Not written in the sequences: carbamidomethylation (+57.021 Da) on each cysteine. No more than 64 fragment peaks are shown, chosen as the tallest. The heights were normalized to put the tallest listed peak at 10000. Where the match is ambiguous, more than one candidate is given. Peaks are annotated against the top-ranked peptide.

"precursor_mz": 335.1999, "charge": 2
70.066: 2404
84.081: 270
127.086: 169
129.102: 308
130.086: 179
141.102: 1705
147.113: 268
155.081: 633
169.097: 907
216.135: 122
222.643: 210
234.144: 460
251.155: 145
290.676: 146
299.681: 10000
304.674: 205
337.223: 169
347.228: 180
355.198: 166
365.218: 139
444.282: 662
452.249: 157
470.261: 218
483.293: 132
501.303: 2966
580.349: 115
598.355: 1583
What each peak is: 70.066: imm. P, 84.081: imm. K-NH3, 127.086: internal-PG-CO, 129.102: y1-H2O, 130.086: y1-NH3, 141.102: a2, 147.113: y1, 155.081: internal-PG, 169.097: b2, 216.135: y2-H2O, 222.643: y4++, 234.144: y2, 251.155: y5++, 290.676: y6-H2O++, 299.681: y6++, 347.228: y3, 355.198: internal-GPLS, 365.218: internal-PGPL, 444.282: y4, 452.249: internal-PGPLS, 483.293: y5-H2O, 501.303: y5, 580.349: y6-H2O, 598.355: y6
Ranked matches: {"APGPLSK": "secure"}
Formula: C30H52N8O9
Share of listed intensity explained: 98%
Source protein: Transcription intermediary factor 1-beta (TRIM28, Q13263)
Protein positions: 428-434
Order taken from the database: none

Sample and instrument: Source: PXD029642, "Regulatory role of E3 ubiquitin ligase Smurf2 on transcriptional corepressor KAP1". Taxonomy: Homo sapiens. Digest: trypsin. Which instrument and fragmentation? Q Exactive and HCD.